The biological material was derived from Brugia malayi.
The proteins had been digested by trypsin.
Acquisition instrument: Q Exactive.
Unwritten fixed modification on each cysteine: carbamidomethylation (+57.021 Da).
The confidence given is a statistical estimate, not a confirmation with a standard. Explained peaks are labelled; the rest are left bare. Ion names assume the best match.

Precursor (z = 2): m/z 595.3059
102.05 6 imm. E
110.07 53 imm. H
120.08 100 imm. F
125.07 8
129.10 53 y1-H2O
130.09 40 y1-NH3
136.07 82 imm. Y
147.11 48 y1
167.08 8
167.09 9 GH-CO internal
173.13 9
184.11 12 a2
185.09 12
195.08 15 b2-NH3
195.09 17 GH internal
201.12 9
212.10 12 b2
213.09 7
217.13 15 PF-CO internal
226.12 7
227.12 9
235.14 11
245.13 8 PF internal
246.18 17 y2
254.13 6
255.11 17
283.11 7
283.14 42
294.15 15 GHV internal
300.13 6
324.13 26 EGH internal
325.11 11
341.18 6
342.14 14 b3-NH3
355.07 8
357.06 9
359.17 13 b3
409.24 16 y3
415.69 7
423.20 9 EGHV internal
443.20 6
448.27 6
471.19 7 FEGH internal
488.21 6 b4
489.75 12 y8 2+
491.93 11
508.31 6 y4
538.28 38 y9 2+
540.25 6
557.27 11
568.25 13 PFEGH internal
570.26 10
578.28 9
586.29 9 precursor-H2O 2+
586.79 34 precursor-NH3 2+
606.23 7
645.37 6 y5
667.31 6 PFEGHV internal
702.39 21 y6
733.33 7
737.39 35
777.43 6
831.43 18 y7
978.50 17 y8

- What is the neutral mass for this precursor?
  Applying (m/z − 1.00728) × 2 yields 1188.597 Da.

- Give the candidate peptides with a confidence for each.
  NPFEGHVYVK (0.99)

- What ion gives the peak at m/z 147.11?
  m/z 147.11 represents y1, namely the last residue (K), charge 1+.

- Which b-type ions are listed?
  b2, b3 and b4.

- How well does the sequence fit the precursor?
  The m/z calculates to 595.3037, so the error is +3.8 ppm.

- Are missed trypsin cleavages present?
  None were missed.